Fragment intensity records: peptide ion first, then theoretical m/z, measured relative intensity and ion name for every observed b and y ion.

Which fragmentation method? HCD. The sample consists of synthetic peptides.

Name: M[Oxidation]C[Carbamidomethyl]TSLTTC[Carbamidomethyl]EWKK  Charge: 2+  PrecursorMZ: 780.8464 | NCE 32
-----
147.113	0.270 (y1)
275.208	0.310 (y2)
308.073	1.000 (b2)
409.121	0.200 (b3)
461.287	0.310 (y3)
576.790	0.100 (y9^2)
590.330	0.160 (y4)
750.360	0.270 (y5)
851.408	0.410 (y6)
952.456	0.930 (y7)
1065.540	0.510 (y8)
1152.572	0.750 (y9)
1253.620	0.890 (y10)
1413.650	0.160 (y11)
-----

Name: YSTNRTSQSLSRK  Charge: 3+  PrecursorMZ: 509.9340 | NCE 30
-----
251.103	0.110 (b2)
295.685	0.020 (y5^2)
390.246	0.060 (y3)
469.720	0.010 (b8^2)
503.330	0.050 (y4)
531.804	0.020 (y9^2)
588.826	0.110 (y10^2)
590.362	0.140 (y5)
639.350	0.740 (y11^2)
682.866	1.000 (y12^2)
691.345	0.010 (b12^2)
718.421	0.030 (y6)
723.342	0.010 (b6)
805.453	0.020 (y7)
810.374	0.020 (b7)
938.433	0.010 (b8)
-----

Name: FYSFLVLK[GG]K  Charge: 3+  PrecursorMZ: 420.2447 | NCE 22
-----
147.113	0.040 (y1)
251.671	0.110 (y3^2)
301.205	0.090 (y4^2)
311.139	0.160 (b2)
357.747	0.030 (y5^2)
389.251	0.310 (y2)
398.171	0.100 (b3)
431.281	0.030 (y6^2)
474.797	0.130 (y7^2)
502.335	1.000 (y3)
545.239	0.120 (b4)
556.329	0.080 (y8^2)
601.403	0.480 (y4)
658.324	0.260 (b5)
714.487	0.220 (y5)
757.392	0.050 (b6)
861.556	0.040 (y6)
948.588	0.010 (y7)
-----

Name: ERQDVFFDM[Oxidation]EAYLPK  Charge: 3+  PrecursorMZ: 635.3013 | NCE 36
-----
147.113	0.140 (y1)
244.166	0.890 (y2)
265.122	0.020 (b4^2)
286.151	0.050 (b2)
357.250	0.150 (y3)
414.210	0.030 (b3)
519.238	0.020 (b8^2)
520.313	0.070 (y4)
529.237	1.000 (b4)
591.350	0.110 (y5)
628.305	0.700 (b5)
720.393	0.090 (y6)
775.373	0.540 (b6)
867.428	0.040 (y7)
922.442	0.090 (b7)
982.455	0.050 (y8)
1037.469	0.150 (b8)
1129.523	0.020 (y9)
-----

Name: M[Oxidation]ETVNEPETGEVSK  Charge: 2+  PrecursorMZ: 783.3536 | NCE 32
-----
147.113	0.050 (y1)
234.145	0.200 (y2)
277.085	0.550 (b2)
333.213	0.090 (y3)
378.133	0.260 (b3)
423.714	0.020 (y8^2)
462.256	0.040 (y4)
477.201	0.040 (b4)
519.277	0.140 (y5)
591.244	0.040 (b5)
620.325	0.230 (y6)
720.287	0.090 (b6)
749.368	0.070 (y7)
846.420	1.000 (y8)
975.463	0.170 (y9)
1089.506	0.490 (y10)
1188.574	0.190 (y11)
1289.622	0.180 (y12)
-----

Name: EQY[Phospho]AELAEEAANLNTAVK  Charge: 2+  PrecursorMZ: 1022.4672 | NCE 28
-----
147.113	0.060 (y1)
246.181	0.040 (y2)
258.108	0.130 (b2)
317.218	0.040 (y3)
418.266	0.100 (y4)
501.138	0.150 (b3)
532.309	0.230 (y5)
572.175	0.120 (b4)
645.393	0.150 (y6)
701.218	0.130 (b5)
759.436	0.230 (y7)
814.302	0.190 (b6)
830.473	0.320 (y8)
885.339	0.100 (b7)
901.510	0.370 (y9)
1030.553	0.430 (y10)
1159.595	0.690 (y11)
1230.632	1.000 (y12)
1343.717	0.430 (y13)
1472.759	0.200 (y14)
1543.796	0.100 (y15)
-----

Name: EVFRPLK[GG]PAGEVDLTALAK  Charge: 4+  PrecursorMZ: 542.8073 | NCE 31
-----
147.113	0.160 (y1)
218.150	0.290 (y2)
229.118	0.140 (b2)
252.163	0.060 (y5^2)
308.705	0.050 (y6^2)
331.234	0.230 (y3)
402.271	0.460 (y4)
415.753	0.040 (y8^2)
492.785	0.030 (b7^2)
503.319	0.950 (y5)
532.288	0.080 (b4)
592.830	0.230 (y12^2)
605.341	0.060 (b10^2)
613.332	0.030 (b16^3)
616.403	0.440 (y6)
629.341	0.040 (b5)
647.370	0.120 (y17^3)
669.862	0.220 (b11^2)
713.899	0.070 (y13^2)
719.396	0.040 (b12^2)
731.430	1.000 (y7)
742.425	0.230 (b6)
776.910	0.090 (b13^2)
830.498	0.170 (y8)
984.562	0.170 (b7)
1016.562	0.080 (y10)
1087.599	0.040 (y11)
1184.652	0.060 (y12)
-----

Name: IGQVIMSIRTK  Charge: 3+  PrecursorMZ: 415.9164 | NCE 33
-----
147.113	0.150 (y1)
171.113	0.090 (b2)
248.160	0.060 (y2)
299.171	0.150 (b3)
302.692	0.020 (y5^2)
368.213	0.060 (y6^2)
398.240	0.100 (b4)
404.262	0.070 (y3)
424.755	0.060 (y7^2)
474.289	0.040 (y8^2)
517.346	0.110 (y4)
566.829	0.040 (y10^2)
604.378	0.680 (y5)
735.418	1.000 (y6)
848.502	0.630 (y7)
947.571	0.240 (y8)
-----

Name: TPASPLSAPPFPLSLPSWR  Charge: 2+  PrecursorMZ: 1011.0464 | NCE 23
-----
175.119	0.040 (y1)
270.145	0.010 (b3)
357.177	0.120 (b4)
545.283	0.210 (y4)
567.314	0.070 (b6)
648.859	0.150 (y11^2)
654.346	0.080 (b7)
658.367	0.010 (y5)
725.383	0.820 (b8)
745.399	0.030 (y6)
822.436	0.030 (b9)
832.962	0.230 (y15^2)
876.478	0.080 (y16^2)
911.996	0.030 (y17^2)
955.536	0.130 (y8)
960.523	0.040 (y18^2)
1066.557	0.060 (b11)
1199.657	0.040 (y10)
1276.694	0.030 (b13)
1296.710	1.000 (y11)
1367.747	0.100 (y12)
1454.779	0.060 (y13)
1476.810	0.070 (b15)
1664.916	0.040 (y15)
-----